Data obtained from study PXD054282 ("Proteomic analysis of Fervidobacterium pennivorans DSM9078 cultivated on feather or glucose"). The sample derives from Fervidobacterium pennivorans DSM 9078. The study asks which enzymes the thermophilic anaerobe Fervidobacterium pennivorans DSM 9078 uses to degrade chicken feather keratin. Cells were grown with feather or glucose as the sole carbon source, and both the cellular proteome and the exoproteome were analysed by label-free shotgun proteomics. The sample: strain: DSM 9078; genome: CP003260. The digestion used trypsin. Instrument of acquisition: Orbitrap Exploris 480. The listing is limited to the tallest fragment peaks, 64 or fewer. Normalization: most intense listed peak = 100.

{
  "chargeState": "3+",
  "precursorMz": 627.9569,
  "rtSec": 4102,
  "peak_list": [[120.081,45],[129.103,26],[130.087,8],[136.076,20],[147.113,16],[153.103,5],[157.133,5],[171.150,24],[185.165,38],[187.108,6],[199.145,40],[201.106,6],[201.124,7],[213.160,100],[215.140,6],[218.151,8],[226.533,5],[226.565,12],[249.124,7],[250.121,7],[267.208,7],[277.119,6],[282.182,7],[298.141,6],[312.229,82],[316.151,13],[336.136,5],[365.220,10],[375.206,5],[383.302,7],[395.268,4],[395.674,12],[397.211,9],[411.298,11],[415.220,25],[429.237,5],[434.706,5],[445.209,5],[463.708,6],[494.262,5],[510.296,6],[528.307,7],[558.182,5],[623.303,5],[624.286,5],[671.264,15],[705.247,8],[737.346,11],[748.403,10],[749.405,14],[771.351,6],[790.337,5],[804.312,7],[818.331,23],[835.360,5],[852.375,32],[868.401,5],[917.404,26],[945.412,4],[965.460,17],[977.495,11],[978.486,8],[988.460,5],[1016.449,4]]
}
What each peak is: 120.081 = imm(F); 129.103 = y1-H2O+; 130.087 = y1-NH3+; 147.113 = y1+; 201.124 = y2-NH3+; 218.151 = y2+; 336.136 = b5++; 365.220 = y3+; 494.262 = y4+; 558.182 = int(C[Carbamidomethyl]MHE); 623.303 = y5+; 671.264 = b5+; 737.346 = y6+; 790.337 = a6+; 818.331 = b6+; 852.375 = y7+; 917.404 = b7+; 965.460 = y8+
Sequence: IC[Carbamidomethyl]MHEFVIDNEEFAK
Assignment confidence: very high
Alternative assignments: none
PTMs: carbamidomethylation on C2
Elemental formula: C83H124N20O26S2
Monoisotopic mass: 1880.8437 Da
Precursor error: +2.7 ppm
Bond coverage: 10 of 14
Protein match: Probable glycine dehydrogenase (decarboxylating) subunit 2 (gcvPB, H9UCE6)
Residues: 369-383
Taxon: Fervidobacterium pennivorans
Measured neutral mass: 1880.849 Da
Order taken from the database: I1-E5